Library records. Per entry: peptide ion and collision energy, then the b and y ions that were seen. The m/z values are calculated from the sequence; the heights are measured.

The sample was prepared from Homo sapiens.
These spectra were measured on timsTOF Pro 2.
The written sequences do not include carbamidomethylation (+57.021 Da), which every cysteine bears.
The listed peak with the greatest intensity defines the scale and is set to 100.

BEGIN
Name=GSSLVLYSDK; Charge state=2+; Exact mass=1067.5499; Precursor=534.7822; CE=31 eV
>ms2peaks
262.1397 : 36 = y2+ / 345.1768 : 60 = b4+ / 349.1718 : 87 = y3+ / 444.2453 : 31 = b5+ / 512.2351 : 75 = y4+
625.3192 : 100 = y5+ / 724.3876 : 97 = y6+ / 807.4247 : 34 = b8+ / 837.4716 : 21 = y7+ / 924.5037 : 44 = y8+
END